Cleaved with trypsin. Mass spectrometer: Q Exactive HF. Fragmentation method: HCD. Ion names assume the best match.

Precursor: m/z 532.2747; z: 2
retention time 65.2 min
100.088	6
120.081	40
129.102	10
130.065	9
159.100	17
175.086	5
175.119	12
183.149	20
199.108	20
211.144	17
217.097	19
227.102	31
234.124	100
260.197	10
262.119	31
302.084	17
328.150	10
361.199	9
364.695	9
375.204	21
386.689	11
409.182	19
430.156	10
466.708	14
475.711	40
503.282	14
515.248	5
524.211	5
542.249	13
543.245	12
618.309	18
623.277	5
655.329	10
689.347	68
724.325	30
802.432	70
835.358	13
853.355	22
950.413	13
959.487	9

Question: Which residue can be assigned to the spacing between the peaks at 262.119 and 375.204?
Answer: The difference is 113.085, which corresponds to leucine or isoleucine (L/I), residue mass 113.084.

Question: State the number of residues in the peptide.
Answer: Number of residues: 9.

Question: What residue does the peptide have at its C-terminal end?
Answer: K, lysine.

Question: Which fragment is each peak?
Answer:
- a_2, 234.124
- y_7, 802.432
- y_6, 689.347
- immonium F, 120.081
- b_2, 262.119
- b_3, 375.204
- y_5, 618.309
- y_4, 503.282
- y_2, 260.197
- y_1-H2O, 129.102
- int. ADNE, 430.156

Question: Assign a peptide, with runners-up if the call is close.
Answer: NFLADNELK
Match confidence: firm, 99%

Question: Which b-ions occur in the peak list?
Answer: b2 and b3.

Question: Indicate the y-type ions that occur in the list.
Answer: y2, y4, y5, y6 and y7.

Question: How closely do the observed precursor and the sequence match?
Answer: theoretical_mz=532.2746; error=+0.3 ppm.